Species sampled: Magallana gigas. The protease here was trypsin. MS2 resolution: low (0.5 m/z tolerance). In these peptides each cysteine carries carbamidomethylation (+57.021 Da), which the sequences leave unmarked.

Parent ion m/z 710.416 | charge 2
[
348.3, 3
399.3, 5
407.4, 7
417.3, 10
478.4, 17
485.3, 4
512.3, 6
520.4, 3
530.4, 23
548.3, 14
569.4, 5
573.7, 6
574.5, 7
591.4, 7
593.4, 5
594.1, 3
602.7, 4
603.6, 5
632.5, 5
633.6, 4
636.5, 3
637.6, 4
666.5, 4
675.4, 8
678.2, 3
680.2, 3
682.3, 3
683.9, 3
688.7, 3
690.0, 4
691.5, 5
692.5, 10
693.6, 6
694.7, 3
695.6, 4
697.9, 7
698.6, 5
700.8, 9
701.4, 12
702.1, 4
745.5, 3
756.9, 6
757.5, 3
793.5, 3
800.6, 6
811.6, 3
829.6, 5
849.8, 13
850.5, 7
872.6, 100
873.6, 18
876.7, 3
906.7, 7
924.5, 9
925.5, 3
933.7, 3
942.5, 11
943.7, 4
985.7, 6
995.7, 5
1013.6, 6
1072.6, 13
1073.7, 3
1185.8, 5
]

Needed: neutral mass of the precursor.
1418.817 Da, i.e. (m/z − 1.00728) × 2.

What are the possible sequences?
#1 SFLSLPAIIAPYK, 0.99

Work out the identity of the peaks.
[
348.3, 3 [b3+]
399.3, 5 [unknown]
407.4, 7 [unknown]
417.3, 10 [b4-H2O+]
478.4, 17 [y4+]
485.3, 4 [unknown]
512.3, 6 [unknown]
520.4, 3 [a5+]
530.4, 23 [b5-H2O+]
548.3, 14 [b5+]
569.4, 5 [unknown]
573.7, 6 [unknown]
574.5, 7 [y5-NH3+]
591.4, 7 [y5+]
593.4, 5 [y11++]
594.1, 3 [unknown]
602.7, 4 [unknown]
603.6, 5 [unknown]
632.5, 5 [unknown]
633.6, 4 [unknown]
636.5, 3 [unknown]
637.6, 4 [unknown]
666.5, 4 [unknown]
675.4, 8 [unknown]
678.2, 3 [unknown]
680.2, 3 [unknown]
682.3, 3 [unknown]
683.9, 3 [unknown]
688.7, 3 [unknown]
690.0, 4 [unknown]
691.5, 5 [unknown]
692.5, 10 [unknown]
693.6, 6 [unknown]
694.7, 3 [unknown]
695.6, 4 [unknown]
697.9, 7 [unknown]
698.6, 5 [unknown]
700.8, 9 [unknown]
701.4, 12 [p-H2O++]
702.1, 4 [unknown]
745.5, 3 [unknown]
756.9, 6 [unknown]
757.5, 3 [y7-H2O+]
793.5, 3 [unknown]
800.6, 6 [unknown]
811.6, 3 [b8-H2O+]
829.6, 5 [b8+]
849.8, 13 [unknown]
850.5, 7 [unknown]
872.6, 100 [y8+]
873.6, 18 [y8+ 13C]
876.7, 3 [unknown]
906.7, 7 [unknown]
924.5, 9 [b9-H2O+]
925.5, 3 [b9-H2O+ 13C]
933.7, 3 [unknown]
942.5, 11 [b9+]
943.7, 4 [b9+ 13C]
985.7, 6 [unknown]
995.7, 5 [b10-H2O+]
1013.6, 6 [b10+]
1072.6, 13 [y10+]
1073.7, 3 [y10+ 13C]
1185.8, 5 [y11+]
]

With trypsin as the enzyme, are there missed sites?
Missed cleavages: none.